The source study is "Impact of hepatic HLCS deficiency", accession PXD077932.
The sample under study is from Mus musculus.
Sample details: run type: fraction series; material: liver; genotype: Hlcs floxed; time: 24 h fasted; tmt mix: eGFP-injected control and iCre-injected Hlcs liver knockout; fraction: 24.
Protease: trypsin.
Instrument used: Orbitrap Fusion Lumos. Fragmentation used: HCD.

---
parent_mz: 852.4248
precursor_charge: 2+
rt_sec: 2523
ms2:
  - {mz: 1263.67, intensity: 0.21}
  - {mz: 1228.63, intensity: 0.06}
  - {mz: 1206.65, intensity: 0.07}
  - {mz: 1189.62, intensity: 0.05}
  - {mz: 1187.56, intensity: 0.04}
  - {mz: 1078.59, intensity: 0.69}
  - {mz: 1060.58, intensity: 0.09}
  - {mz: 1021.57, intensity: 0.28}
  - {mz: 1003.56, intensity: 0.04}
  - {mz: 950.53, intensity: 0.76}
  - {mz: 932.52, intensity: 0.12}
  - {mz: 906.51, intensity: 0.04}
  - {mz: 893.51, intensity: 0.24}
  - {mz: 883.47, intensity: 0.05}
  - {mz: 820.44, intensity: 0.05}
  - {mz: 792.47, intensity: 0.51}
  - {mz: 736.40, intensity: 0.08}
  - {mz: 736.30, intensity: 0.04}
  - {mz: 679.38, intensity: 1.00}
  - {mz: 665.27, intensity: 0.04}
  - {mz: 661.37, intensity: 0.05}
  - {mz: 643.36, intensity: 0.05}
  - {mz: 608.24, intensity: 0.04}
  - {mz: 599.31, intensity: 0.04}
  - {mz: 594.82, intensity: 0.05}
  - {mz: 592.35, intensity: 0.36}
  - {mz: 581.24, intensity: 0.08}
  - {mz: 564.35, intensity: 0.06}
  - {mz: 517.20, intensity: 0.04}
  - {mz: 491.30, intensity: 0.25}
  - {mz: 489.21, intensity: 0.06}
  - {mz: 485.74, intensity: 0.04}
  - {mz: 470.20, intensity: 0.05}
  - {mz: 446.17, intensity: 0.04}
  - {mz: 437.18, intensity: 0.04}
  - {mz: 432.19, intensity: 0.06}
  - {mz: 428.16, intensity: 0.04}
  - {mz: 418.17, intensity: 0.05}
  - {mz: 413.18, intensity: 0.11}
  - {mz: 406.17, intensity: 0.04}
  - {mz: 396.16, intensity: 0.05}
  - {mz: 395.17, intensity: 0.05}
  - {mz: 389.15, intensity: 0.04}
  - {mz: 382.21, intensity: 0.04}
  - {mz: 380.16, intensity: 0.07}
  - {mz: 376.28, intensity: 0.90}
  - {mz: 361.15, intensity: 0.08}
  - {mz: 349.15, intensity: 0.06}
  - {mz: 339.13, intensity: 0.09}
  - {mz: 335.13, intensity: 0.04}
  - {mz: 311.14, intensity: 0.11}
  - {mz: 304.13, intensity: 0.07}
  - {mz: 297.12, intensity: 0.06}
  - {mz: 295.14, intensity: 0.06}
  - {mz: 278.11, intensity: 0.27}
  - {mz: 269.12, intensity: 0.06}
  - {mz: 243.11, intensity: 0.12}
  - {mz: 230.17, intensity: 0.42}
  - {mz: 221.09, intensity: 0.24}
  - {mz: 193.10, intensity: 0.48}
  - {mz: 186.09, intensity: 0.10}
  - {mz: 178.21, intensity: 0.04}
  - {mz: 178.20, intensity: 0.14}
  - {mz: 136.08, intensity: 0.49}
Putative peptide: GYGYGQGAGTLSTDK[TMT6plex]
Est. probability: 0.99
Other candidates: none in contention
Mods: a TMT 6/10/11-plex tag on K15 | Theoretical neutral mass: 1702.8365 Da | Explained intensity: 80% | Cleavages seen: 13 of 14 | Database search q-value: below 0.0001 | Source protein: Cysteine and glycine-rich protein 1 (Csrp1, P97315) | Species: Mus musculus
Interpreted peaks:
376.28	y1
491.30	y2
592.35	y3
679.38	y4
792.47	y5
893.51	y6
950.53	y7
1021.57	y8
1078.59	y9
1206.65	y10
1263.67	y11
221.09	b2
278.11	b3
661.37	y4-18
932.52	y7-18
1003.56	y8-18
1060.58	y9-18
1189.62	y10-17
594.82	y10-18(2+)
608.24	b6-18
665.27	b7-18
736.30	b8-18
193.10	a2
186.09	int. GQ
243.11	int. GQG
349.15	int. YGQ
406.17	int. GYGQ
136.08	imm Y
230.17	whole tag